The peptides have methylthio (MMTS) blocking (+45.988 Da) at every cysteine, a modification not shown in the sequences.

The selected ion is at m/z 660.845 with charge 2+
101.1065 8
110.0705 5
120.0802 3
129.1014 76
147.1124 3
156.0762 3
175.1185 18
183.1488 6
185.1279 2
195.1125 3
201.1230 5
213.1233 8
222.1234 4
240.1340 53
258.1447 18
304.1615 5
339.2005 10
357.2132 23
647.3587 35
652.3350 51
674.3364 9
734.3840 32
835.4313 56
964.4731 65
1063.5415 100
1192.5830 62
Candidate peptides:
1) KEVETSPFVER | 99%
Modified residues: none | Formula: C58H93N15O20 | Calculated mass: 1319.6721 Da | Matched intensity: 77% | Backbone bonds with an ion: 8 of 10 | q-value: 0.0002 | Residues the ladder does not order: P7-V9
Peak labels: 101.1065: a1 | 120.0802: immonium F | 175.1185: y1 | 240.1340: b2-H2O | 258.1447: b2 | 304.1615: y2 | 339.2005: b3-H2O | 357.2132: b3 | 652.3350: parent-NH3++ | 674.3364: b6 | 734.3840: y6 | 835.4313: y7 | 964.4731: y8 | 1063.5415: y9 | 1192.5830: y10

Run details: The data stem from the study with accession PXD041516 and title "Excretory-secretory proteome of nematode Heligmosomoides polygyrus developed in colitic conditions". The sample comes from Heligmosomoides polygyrus bakeri. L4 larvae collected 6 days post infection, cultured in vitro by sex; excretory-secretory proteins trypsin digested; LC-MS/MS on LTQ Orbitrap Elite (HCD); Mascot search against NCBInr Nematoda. Sample conditions: material: excretory-secretory products; time: L4 stage (6 days post infection). Proteolysis was carried out with trypsin. The data come from LTQ Orbitrap Elite.